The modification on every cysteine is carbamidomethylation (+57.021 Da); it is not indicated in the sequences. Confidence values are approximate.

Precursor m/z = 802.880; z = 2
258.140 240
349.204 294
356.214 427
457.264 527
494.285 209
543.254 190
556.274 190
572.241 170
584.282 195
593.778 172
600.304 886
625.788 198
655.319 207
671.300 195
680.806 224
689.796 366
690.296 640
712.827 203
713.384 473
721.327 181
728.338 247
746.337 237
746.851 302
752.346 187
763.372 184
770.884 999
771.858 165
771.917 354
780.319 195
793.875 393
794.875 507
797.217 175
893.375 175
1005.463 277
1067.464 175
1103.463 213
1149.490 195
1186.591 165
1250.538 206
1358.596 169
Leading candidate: LLETM(+15.99)CQLHNTTK, probability 0.99
Chemical formula: C66H113N19O23S2
Explained intensity: 42%
Bond coverage: 7 of 12
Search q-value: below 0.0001
Neutral mass: 1603.745 Da
Residues whose order the peaks leave open: M5-Q7, H9-N10, T11-K13
Annotation: 349.204 -> y3, 600.304 -> y5, 713.384 -> y6, 689.796 -> y11++, 746.337 -> y12++, 356.214 -> b3, 457.264 -> b4, 1005.463 -> b8, 770.884 -> p-CH4SO++, 793.875 -> p-H2O++

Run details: Conditions of this sample: organism: Macaca fascicularis; material: sperm. For digestion, trypsin was used. Instrument: timsTOF Pro.